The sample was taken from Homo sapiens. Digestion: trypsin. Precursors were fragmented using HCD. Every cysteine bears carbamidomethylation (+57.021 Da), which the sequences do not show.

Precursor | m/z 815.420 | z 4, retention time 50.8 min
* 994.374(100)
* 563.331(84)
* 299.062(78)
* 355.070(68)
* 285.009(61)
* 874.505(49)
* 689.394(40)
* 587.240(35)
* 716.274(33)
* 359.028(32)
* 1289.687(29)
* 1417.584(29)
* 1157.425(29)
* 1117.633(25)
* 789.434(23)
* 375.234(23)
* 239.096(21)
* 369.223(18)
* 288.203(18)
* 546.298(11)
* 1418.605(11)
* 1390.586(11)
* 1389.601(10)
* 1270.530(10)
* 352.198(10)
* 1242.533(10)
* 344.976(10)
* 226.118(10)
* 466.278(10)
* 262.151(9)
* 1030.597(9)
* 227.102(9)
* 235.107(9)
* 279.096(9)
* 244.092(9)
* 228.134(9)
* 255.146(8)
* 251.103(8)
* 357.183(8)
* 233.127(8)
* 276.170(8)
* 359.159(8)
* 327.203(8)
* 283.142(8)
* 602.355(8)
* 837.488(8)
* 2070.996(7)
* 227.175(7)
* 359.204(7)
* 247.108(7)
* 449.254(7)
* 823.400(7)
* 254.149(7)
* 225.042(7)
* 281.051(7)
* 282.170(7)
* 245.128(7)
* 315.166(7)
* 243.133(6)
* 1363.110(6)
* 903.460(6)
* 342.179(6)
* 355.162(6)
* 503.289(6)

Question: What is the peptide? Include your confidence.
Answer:
1. (ac)-GTRDDEYDYLFKVVLIGDSGVGKSNLLSR: near certain

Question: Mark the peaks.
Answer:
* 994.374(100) b8
* 563.331(84) ?
* 299.062(78) ?
* 355.070(68) ?
* 285.009(61) ?
* 874.505(49) y8
* 689.394(40) y6
* 587.240(35) b5
* 716.274(33) b6
* 359.028(32) ?
* 1289.687(29) y13
* 1417.584(29) b11
* 1157.425(29) b9
* 1117.633(25) y11
* 789.434(23) ?
* 375.234(23) y3
* 239.096(21) ?
* 369.223(18) ?
* 288.203(18) ?
* 546.298(11) ?
* 1418.605(11) ?
* 1390.586(11) ?
* 1389.601(10) ?
* 1270.530(10) b10
* 352.198(10) ?
* 1242.533(10) ?
* 344.976(10) ?
* 226.118(10) ?
* 466.278(10) ?
* 262.151(9) y2
* 1030.597(9) y10
* 227.102(9) ?
* 235.107(9) ?
* 279.096(9) ?
* 244.092(9) ?
* 228.134(9) ?
* 255.146(8) ?
* 251.103(8) ?
* 357.183(8) b3
* 233.127(8) ?
* 276.170(8) ?
* 359.159(8) ?
* 327.203(8) ?
* 283.142(8) ?
* 602.355(8) y5
* 837.488(8) ?
* 2070.996(7) ?
* 227.175(7) ?
* 359.204(7) ?
* 247.108(7) ?
* 449.254(7) ?
* 823.400(7) ?
* 254.149(7) ?
* 225.042(7) ?
* 281.051(7) ?
* 282.170(7) ?
* 245.128(7) y2-NH3
* 315.166(7) internal SNL
* 243.133(6) ?
* 1363.110(6) ?
* 903.460(6) ?
* 342.179(6) ?
* 355.162(6) ?
* 503.289(6) ?